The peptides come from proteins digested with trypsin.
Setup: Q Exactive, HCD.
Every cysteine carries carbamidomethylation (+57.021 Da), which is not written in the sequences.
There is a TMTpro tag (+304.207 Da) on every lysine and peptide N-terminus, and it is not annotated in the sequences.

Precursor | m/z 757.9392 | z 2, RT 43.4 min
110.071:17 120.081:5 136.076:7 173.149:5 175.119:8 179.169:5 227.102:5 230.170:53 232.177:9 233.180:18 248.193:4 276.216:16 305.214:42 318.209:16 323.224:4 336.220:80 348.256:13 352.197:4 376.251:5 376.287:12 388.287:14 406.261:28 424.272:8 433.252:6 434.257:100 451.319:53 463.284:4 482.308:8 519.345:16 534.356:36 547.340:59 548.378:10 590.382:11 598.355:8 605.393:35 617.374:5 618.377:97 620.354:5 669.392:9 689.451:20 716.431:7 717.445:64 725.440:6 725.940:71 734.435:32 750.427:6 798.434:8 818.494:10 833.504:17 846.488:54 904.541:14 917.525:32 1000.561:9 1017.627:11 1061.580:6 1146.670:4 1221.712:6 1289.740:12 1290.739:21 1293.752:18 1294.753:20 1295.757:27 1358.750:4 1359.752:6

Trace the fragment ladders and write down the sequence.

The 2+ precursor at m/z 757.9392 corresponds to a neutral mass of 1513.864 Da.

In the y series, reading runs from the C-terminus and begins at water plus a proton (19.018):
y1 451.319: +432.301 = K(+304.21)
y2 598.355: +147.036 = M(+15.99)
y3 669.392: +71.037 = A
y4 798.434: +129.042 = E
Subtracting the last y ion from MH+: 716.44 = a gap, not read here

Series: b; read from: N-terminus; start: a proton (1.007):
b1 434.257: +433.250 = E with the terminal +304.21
b2 547.340: +113.083 = L/I
b3 618.377: +71.037 = A
b4 717.445: +99.068 = V
b5 846.488: +129.043 = E
b6 917.525: +71.037 = A
Last b ion to MH+ minus water: 579.34 = a mass that would fit K(+304.21) + M(+15.99)

Match: ELAVEAM[Oxidation]K, calculated mass 1513.867 Da. These steps cannot tell L from I.

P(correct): 0.99
Peak identities:
- 305.21: cleaved tag
- 406.26: a(1)
- 434.26: b(1)
- 451.32: y(1)
- 519.35: a(2)
- 534.36: y(2)-CH4SO
- 547.34: b(2)
- 590.38: a(3)
- 598.36: y(2)
- 605.39: y(3)-CH4SO
- 618.38: b(3)
- 669.39: y(3)
- 689.45: a(4)
- 717.45: b(4)
- 725.94: precursor-CH4SO++
- 734.44: y(4)-CH4SO
- 798.43: y(4)
- 818.49: a(5)
- 833.50: y(5)-CH4SO
- 846.49: b(5)
- 904.54: y(6)-CH4SO
- 917.53: b(6)
- 1000.56: b(7)-CH4SO
- 1017.63: y(7)-CH4SO